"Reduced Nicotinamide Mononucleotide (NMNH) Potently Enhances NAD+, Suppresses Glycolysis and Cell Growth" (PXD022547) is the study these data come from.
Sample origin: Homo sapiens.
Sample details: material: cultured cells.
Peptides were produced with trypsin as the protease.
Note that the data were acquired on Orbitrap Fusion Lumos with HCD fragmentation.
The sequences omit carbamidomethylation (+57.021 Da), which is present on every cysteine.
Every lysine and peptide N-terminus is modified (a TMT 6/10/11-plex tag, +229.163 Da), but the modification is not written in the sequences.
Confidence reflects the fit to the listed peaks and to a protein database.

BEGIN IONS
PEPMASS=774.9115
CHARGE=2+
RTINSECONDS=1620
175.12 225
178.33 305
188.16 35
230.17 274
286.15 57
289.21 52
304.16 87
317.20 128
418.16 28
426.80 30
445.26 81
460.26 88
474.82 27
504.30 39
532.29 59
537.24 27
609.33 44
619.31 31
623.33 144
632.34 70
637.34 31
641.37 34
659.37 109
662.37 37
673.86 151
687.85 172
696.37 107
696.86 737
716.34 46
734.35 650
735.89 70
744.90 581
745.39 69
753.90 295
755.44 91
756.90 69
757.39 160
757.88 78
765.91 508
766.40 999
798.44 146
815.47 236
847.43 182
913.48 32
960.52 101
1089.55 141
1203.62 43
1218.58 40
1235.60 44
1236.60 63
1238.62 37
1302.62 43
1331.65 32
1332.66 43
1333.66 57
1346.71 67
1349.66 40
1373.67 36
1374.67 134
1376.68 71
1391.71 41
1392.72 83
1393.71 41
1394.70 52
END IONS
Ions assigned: p-NH3++ = 766.40; b5+ = 734.35; p-H2O++ = 765.91; tag ion = 230.17; y6+ = 815.47; y1+ = 175.12; b6+ = 847.43; b10++ = 687.85; y6-NH3+ = 798.44; b9++ = 623.33; b8+ = 1089.55; b1+ = 317.20; b7+ = 960.52; y3+ = 460.26; y2+ = 304.16; b2+ = 445.26; b3+ = 532.29; y2-H2O+ = 286.15; a1+ = 289.21; b5-H2O+ = 716.34; a3+ = 504.30; internal QSSD = 418.16
Assignment: SQSSDLLERER, 99%
PTMs: only the fixed ones | Molecular formula: C60[13C]4H110N19[15N]O24 | Calculated mass: 1547.8106 Da | Intensity explained: 51% | Protein match: Mitotic interactor and substrate of PLK1 (MISP, Q8IVT2) | Observed mass: 1547.808 Da